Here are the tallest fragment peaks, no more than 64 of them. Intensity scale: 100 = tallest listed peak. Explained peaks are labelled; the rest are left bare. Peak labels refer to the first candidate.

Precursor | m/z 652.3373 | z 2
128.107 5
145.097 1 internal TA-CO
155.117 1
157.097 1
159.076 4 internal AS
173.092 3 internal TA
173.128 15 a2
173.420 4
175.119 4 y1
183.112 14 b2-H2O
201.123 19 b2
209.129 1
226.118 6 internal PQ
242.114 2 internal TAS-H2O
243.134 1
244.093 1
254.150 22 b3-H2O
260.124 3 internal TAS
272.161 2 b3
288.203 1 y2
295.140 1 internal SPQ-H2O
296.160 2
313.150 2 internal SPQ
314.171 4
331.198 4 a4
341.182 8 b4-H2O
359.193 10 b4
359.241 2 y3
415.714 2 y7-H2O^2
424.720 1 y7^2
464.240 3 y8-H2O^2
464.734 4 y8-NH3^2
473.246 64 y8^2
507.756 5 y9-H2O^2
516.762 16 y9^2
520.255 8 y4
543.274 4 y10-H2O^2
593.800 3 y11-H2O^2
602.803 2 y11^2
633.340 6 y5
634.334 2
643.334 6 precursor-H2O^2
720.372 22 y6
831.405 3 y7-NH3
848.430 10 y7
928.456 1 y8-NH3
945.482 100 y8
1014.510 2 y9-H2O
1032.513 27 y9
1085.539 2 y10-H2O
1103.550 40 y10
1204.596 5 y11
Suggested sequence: VTASPQSLC[Carboxymethyl]ALR (99%)
PTMs: carboxymethylation on C9 | Calculated mass: 1302.6602 Da | Explained intensity: 95% | Bond coverage: 11 of 11 | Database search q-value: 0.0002 | Source protein: Alpha-2-macroglobulin (A2M, Q7SIH1) | Protein's organism: Bos taurus | Precursor neutral mass: 1302.660 Da | Stretches of unproven order: none

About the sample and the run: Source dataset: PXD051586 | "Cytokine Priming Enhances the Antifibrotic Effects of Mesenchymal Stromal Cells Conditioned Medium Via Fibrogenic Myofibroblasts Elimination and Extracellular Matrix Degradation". The biological material was derived from Homo sapiens. The sample: strain: adipose-derived mesenchymal stromal cells; material: conditioned medium; treatment: none (resting); extract: proteins retained on 3 kDa filter. Proteolysis: trypsin. MS used: Orbitrap Fusion.